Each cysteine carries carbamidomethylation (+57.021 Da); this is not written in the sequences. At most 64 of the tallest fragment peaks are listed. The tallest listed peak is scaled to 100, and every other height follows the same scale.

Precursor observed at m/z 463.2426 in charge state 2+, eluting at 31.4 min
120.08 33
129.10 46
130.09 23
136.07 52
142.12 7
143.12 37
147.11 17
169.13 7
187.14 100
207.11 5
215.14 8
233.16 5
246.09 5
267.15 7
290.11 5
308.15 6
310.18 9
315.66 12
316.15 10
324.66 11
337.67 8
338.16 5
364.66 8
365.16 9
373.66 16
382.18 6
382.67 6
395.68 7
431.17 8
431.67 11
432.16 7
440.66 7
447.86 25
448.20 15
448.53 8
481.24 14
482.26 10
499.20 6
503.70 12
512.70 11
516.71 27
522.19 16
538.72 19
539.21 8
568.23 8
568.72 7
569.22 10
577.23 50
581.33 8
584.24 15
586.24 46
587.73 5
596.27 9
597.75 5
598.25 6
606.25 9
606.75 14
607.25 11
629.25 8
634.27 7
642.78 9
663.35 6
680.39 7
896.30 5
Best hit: MNVVSTFK, probability 90%
Modified residues: none | Molecular formula: C41H68N10O12S | Calculated mass: 924.4739 Da | Error: -3.5 ppm | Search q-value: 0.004 | Protein's organism: Caenorhabditis elegans
Fragment matches:
Imm-F	120.08
y1-H2O	129.10
y1-NH3	130.09
y1	147.11
b2	246.09
y4	482.26
y5	581.33
y6	680.39

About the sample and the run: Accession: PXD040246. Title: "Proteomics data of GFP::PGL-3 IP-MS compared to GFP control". Species sampled: Caenorhabditis elegans. Sample conditions: material: embryos; treatment: heat stress (26 °C); extract: GFP-Trap immunoprecipitation. The peptides come from proteins digested with trypsin. Tandem mass spectra were obtained on Orbitrap Exploris 480 by means of HCD fragmentation.